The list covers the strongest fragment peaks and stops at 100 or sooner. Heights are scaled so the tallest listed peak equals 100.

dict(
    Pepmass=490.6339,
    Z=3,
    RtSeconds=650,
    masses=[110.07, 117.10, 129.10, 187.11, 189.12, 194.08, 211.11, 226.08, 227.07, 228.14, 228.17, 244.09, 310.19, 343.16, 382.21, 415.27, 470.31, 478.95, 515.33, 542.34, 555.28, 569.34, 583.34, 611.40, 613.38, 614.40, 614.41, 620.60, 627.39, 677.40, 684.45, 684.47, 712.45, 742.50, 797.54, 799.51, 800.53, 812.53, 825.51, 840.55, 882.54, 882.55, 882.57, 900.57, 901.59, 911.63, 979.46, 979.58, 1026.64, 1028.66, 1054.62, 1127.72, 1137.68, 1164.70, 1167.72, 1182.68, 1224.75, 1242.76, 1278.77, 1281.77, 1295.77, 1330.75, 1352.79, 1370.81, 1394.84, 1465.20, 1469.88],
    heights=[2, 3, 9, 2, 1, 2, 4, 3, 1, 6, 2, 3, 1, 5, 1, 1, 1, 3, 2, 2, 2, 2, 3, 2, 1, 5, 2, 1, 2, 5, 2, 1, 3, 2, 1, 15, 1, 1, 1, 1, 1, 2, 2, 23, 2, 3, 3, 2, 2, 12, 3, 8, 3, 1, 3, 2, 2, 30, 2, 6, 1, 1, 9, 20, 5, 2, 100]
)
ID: VQDVKTGKVRAVIG - 99%
Modifications: none; Calculated mass: 1468.8726 Da; Matched intensity: 77%; Bond coverage: 12 of 13; Protein match: Major vault protein (MVP, Q14764); Taxon: Homo sapiens; Residues the ladder does not order: R10-A11
Fragment annotation: y2 = 189.12, y5 = 515.33, y6 = 614.40, y7 = 742.50, y8 = 799.51, y9 = 900.57, y10 = 1028.66, y11 = 1127.72, y12 = 1242.76, y13 = 1370.81, b2 = 228.14, b3 = 343.16, b11 = 1182.68, b12 = 1281.77, b13 = 1394.84, y9-H2O = 882.55, y12-H2O = 1224.75, y12-NH3++ = 613.38, y13-H2O = 1352.79, y13-NH3++ = 677.40, b2-NH3 = 211.11, b11-H2O = 1164.70, b11-NH3++ = 583.34, p = 1469.88, internal VK = 228.17, internal QD = 244.09, internal KTGK = 415.27

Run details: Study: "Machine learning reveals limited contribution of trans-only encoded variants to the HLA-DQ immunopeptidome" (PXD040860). The sample was obtained from Homo sapiens. Conditions of this sample: run type: fraction series; strain: IHW09100; material: HLA-homozygous B lymphoblastoid cells; medium: RPMI with 15% fetal bovine serum and sodium pyruvate; extract: HLA-DQ-bound peptides (SPVL3 antibody affinity eluate); fraction: RP-HPLC fraction 17. These are peptides measured without any protease digest. Source instrument: TripleTOF 5600.